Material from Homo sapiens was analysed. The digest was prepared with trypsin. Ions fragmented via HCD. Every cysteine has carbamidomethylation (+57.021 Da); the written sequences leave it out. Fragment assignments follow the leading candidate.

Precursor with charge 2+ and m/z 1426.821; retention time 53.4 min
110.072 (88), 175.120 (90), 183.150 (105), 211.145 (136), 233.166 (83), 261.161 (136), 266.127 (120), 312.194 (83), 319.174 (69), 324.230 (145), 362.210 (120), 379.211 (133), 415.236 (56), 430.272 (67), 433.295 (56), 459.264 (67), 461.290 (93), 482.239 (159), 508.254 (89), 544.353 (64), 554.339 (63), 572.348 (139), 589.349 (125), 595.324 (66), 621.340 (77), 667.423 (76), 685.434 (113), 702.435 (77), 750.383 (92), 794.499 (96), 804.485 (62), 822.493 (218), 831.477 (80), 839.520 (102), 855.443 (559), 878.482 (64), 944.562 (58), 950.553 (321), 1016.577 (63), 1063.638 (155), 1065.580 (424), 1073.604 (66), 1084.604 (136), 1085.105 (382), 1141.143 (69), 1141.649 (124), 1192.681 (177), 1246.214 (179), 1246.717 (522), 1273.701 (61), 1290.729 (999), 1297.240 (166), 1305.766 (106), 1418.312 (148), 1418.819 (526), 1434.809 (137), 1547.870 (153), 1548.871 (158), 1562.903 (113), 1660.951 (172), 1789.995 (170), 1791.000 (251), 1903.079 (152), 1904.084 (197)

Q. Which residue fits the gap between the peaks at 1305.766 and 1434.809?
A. The residue matching the gap of 129.043 is glutamate (E), residue mass 129.043.

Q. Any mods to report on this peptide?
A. No, none to report.

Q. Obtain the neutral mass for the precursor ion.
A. 2851.627 Da, where the mass equals 2 times (m/z − 1.00728).

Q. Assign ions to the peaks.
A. 175.12 (y1) | 319.17 (y3) | 482.24 (y4) | 595.32 (y5) | 855.44 (y7) | 1065.58 (y9) | 1290.73 (y11) | 1418.82 (y12) | 1547.87 (y13) | 1660.95 (y14) | 1790.00 (y15) | 1903.08 (y16) | 1084.60 (y18 2+) | 1141.14 (y19 2+) | 1246.21 (y21 2+) | 261.16 (b2) | 362.21 (b3) | 459.26 (b4) | 572.35 (b5) | 685.43 (b6) | 822.49 (b7) | 950.55 (b8) | 1063.64 (b9) | 1192.68 (b10) | 1305.77 (b11) | 1434.81 (b12) | 1562.90 (b13) | 1273.70 (y11-NH3) | 554.34 (b5-H2O) | 667.42 (b6-H2O) | 804.49 (b7-H2O) | 233.17 (a2) | 544.35 (a5) | 794.50 (a7) | 1418.31 (parent-NH3 2+) | 183.15 (internal-PL-CO) | 211.15 (internal-PL) | 266.13 (internal-HQ) | 312.19 (internal-TPL) | 324.23 (internal-PLL) | 379.21 (internal-LHQ) | 461.29 (internal-PLLH) | 508.25 (internal-HQIE) | 589.35 (internal-PLLHQ) | 702.44 (internal-PLLHQI) | 110.07 (imm H) | 1141.65 (y19 2+ isotope) | 1246.72 (y21 2+ isotope) | 1548.87 (y13 isotope) | 1791.00 (y15 isotope) | 1904.08 (y16 isotope)

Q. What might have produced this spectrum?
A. IFTPLLHQIELEKPKPIPYIYGSR
How sure: very high, 99%

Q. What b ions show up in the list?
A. b2, b3, b4, b5, b6, b7, b8, b9, b10, b11, b12 and b13.

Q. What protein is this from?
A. Glucose-6-phosphate 1-dehydrogenase (G6PD, P11413), residues 464 to 487.